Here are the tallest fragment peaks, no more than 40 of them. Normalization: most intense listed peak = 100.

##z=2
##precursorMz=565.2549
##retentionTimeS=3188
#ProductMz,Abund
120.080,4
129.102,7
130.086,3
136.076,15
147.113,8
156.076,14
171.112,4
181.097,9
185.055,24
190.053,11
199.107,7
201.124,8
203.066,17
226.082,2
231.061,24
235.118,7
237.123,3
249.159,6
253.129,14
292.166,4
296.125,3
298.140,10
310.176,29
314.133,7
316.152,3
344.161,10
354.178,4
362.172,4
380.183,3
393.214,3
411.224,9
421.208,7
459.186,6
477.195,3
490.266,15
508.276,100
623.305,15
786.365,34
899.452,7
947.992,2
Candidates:
* DDIYDPTYK - secure, 99%
PTMs: none; Calculated monoisotopic mass: 1128.4975 Da; Error: -2.0 ppm; Intensity explained: 73%; Cleavages seen: 7 of 8; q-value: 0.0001; Organism: Homo sapiens; Precursor neutral mass: 1128.495 Da; Stretches of unproven order: none
Annotation: 508.28 y4; 786.37 y6; 310.18 y2; 231.06 b2; 203.07 a2; 490.27 y4-H2O; 623.31 y5; 136.08 imm. Y; 344.16 internal-PTY-H2O; 181.10 internal-PT-H2O; 411.22 y3; 147.11 y1; 129.10 y1-H2O; 314.13 internal-DPT; 899.45 y7; 199.11 internal-PT; 362.17 internal-PTY; 171.11 internal-PT-CO; 292.17 y2-H2O; 130.09 y1-NH3; 296.13 internal-DPT-H2O; 477.20 internal-YDPT; 393.21 y3-H2O; 316.15 a3

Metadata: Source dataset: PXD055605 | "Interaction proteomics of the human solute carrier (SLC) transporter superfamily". The sample was taken from Homo sapiens. Recorded for this sample: strain: HEK 293 Jump In T-REx; material: cells; genotype: overexpression of strep-HA-tagged SLC15A3; treatment: doxycycline induction; dose: 1 µg/mL doxycycline; time: 24 h induction; medium: high-glucose DMEM with 10% FBS; extract: StrepTactin affinity purification. Enzyme used for proteolysis: trypsin. MS instrument: Q Exactive | fragmentation: HCD.